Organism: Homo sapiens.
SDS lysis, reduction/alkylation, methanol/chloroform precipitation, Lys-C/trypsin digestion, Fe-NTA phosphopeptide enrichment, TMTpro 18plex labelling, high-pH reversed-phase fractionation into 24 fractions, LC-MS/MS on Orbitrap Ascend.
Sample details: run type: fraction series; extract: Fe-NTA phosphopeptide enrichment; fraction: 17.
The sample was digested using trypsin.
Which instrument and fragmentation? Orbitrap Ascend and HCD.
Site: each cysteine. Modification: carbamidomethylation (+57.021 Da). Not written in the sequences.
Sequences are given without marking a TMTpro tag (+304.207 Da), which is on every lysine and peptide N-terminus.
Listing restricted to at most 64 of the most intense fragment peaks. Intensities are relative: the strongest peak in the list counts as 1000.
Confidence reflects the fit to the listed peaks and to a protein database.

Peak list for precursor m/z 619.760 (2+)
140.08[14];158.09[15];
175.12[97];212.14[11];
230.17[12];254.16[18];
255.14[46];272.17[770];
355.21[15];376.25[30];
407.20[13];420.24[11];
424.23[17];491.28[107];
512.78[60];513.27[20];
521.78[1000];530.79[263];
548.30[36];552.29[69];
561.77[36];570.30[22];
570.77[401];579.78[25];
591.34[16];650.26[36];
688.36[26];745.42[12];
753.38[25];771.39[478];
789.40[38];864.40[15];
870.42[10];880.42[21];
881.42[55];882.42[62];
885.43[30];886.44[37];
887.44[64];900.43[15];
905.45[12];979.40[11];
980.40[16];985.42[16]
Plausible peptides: {"ADGAS[+79.9663]T[+79.9663]PR": "99%"}
Molecular formula: C38[13C]7H78N12[15N]2O22P2; Bonds covered: 5 of 7; From protein: Frizzled-6 (FZD6, O60353); Taxon: Homo sapiens; Observed mass: 1237.505 Da; Order not shown by the fragments: A4-T6
Fragment matches:
272.17: y2
570.77: parent-H3PO4 2+
491.28: b2
175.12: y1
255.14: y2-NH3
548.30: b3
650.26: y6-H3PO4
376.25: b1
688.36: b5-H3PO4
254.16: y2-H2O
355.21: y3-H3PO4
158.09: y1-NH3